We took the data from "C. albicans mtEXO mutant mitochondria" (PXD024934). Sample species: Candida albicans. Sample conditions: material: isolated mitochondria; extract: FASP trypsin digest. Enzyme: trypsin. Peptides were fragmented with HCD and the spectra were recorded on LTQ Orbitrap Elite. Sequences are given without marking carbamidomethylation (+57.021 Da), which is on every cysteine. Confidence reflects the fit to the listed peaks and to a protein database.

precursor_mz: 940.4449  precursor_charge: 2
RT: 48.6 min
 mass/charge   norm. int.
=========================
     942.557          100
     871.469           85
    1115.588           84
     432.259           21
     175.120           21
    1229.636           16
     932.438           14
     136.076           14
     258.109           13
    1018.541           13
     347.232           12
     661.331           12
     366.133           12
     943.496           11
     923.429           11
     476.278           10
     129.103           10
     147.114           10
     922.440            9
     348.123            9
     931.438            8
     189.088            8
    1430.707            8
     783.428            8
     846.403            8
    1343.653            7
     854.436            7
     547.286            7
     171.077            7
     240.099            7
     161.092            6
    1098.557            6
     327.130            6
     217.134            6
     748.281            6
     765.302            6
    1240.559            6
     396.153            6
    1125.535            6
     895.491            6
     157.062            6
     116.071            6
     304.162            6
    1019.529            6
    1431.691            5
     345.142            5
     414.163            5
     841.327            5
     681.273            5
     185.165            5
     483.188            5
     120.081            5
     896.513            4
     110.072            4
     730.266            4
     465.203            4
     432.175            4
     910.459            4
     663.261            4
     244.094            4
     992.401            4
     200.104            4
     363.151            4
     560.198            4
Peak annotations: 175.120 = y1 +R; 304.162 = y2 +E; 432.259 = y3 +K; 547.286 = y4 +D; 661.331 = y5 +N; 871.469 = y7 +PL; 1018.541 = y8 +F; 1115.588 = y9 +P; 1229.636 = y10 +N; 1430.707 = y12 +SN; 846.403 = y15++ +SSS; 189.088 = b2 +ST; 363.151 = b4 +SS; 765.302 = b8; 854.436 = y7-NH3; 1098.557 = y9-NH3; 171.077 = b2-H2O; 258.109 = b3-H2O; 345.142 = b4-H2O; 432.175 = b5-H2O; 748.281 = b8-NH3; 992.401 = b10-NH3; 161.092 = a2; 931.438 = parent-H2O++; 120.081 = Imm-F
Peptide call: STSSSSNNPFPLNDKER (confident)
Modified residues: none; Matched intensity: 51%; Backbone bonds with an ion: 12 of 16; Protein: RNA methyltransferase (CAALFM_C403780CA, A0A1D8PLX3); Protein's organism: Candida albicans; Order not fixed by the main ion series: S1-T2, S6-N7, P11-L12